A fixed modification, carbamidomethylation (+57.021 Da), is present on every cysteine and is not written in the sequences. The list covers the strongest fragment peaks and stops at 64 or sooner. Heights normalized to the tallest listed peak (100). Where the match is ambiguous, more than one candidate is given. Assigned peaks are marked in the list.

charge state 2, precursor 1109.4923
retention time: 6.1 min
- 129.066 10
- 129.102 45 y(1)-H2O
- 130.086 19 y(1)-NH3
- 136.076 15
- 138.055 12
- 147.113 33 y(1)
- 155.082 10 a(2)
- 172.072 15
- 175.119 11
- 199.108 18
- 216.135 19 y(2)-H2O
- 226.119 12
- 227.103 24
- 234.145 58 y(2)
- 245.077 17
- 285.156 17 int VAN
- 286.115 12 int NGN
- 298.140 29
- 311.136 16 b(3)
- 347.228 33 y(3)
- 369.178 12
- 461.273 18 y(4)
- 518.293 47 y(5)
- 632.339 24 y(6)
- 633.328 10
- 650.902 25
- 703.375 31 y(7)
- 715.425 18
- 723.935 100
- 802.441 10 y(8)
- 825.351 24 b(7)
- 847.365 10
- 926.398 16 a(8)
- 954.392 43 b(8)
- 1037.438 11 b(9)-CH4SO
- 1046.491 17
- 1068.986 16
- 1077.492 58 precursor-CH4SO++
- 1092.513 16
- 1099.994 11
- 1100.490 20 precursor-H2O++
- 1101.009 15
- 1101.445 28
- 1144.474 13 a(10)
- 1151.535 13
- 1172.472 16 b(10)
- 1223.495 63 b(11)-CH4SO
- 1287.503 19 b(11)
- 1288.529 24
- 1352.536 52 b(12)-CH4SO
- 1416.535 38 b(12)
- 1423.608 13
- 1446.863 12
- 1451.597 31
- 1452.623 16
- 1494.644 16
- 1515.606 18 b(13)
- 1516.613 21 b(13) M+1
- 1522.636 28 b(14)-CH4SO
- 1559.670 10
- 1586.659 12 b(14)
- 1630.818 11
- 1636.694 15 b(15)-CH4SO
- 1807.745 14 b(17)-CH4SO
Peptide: [Gln->pyro-Glu]-QAQQDRDEM[Oxidation]ADEVANGNLSK
How sure: 0.99
Other contenders: -
PTMs: cyclisation to pyroglutamate on the N-terminus and oxidation on M9; Calculated monoisotopic mass: 2216.9604 Da; Explained intensity: 60%; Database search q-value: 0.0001

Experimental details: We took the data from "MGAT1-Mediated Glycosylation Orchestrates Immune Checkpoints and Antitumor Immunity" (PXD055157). Organism(s): Homo sapiens. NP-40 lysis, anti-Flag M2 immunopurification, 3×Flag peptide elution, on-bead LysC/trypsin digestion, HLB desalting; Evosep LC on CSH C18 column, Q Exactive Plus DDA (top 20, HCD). Sample conditions: strain: MDA-MB-468; material: cell lysate; extract: anti-Flag immunopurification, on-bead digest. Protein digestion was performed with trypsin. Note that the data were acquired on Q Exactive Plus with HCD fragmentation.